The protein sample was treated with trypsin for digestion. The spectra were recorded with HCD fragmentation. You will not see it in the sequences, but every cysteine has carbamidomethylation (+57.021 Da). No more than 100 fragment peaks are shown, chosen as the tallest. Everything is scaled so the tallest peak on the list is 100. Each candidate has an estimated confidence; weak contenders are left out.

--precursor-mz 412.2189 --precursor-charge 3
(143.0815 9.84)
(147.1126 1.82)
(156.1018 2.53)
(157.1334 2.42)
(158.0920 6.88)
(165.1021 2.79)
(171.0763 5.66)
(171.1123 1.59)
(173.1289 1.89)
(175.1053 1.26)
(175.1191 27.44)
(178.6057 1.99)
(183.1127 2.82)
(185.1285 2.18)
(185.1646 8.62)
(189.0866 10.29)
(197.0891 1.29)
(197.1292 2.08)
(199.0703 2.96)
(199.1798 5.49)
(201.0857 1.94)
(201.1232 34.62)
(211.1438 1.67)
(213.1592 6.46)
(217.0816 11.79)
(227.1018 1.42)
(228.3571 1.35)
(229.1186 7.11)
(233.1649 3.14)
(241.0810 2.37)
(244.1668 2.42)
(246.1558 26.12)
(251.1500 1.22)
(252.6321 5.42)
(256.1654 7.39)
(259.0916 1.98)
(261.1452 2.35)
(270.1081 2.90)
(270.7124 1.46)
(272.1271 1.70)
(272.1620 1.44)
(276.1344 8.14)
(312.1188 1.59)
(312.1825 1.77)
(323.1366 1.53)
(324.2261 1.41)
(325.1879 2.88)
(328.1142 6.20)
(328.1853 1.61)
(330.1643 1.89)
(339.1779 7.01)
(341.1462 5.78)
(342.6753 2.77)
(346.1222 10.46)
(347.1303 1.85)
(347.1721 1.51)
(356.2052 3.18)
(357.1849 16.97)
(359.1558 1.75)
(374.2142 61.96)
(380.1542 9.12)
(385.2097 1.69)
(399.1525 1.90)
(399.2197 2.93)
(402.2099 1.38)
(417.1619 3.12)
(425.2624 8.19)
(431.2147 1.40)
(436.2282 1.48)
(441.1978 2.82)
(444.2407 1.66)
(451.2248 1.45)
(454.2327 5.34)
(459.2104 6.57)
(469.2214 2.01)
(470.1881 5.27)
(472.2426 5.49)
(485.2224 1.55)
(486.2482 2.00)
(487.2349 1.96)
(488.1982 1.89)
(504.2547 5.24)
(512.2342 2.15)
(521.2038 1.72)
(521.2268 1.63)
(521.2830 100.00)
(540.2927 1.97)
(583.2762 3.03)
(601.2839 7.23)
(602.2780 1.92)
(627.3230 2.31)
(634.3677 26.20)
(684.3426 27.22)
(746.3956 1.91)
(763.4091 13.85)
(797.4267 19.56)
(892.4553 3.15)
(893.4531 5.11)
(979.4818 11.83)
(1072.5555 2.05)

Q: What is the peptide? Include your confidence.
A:
1. AALSEELFQAR 99%

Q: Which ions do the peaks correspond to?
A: y1 (175.1191); y2 (246.1558); y3 (374.2142); y4 (521.2830); y4(2+) (261.1452); y5 (634.3677); y6 (763.4091); y7 (892.4553); y8 (979.4818); b2 (143.0815); b3 (256.1654); b5 (472.2426); b6 (601.2839); y1-17 (158.0920); y3-18 (356.2052); y3-17 (357.1849); y4-17 (504.2547); y4-17(2+) (252.6321); b4-18 (325.1879); b5-18 (454.2327); b6-18 (583.2762); int. AL-28 (157.1334); int. LS-28 (173.1289); int. LS-18 (183.1127); int. AL (185.1285); int. SE-28 (189.0866); int. SE-18 (199.0703); int. LS (201.1232); int. SE (217.0816); int. EE-18 (241.0810); int. EE (259.0916); int. ALS (272.1620); int. FQ (276.1344); int. SEE-18 (328.1142); int. LSE (330.1643); int. SEE (346.1222); int. FQA (347.1721); int. LSEE (459.2104)

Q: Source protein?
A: Large ribosomal subunit protein uL29 (rpmC, Q6MJ22, Bdellovibrio bacteriovorus), residues 19 to 29.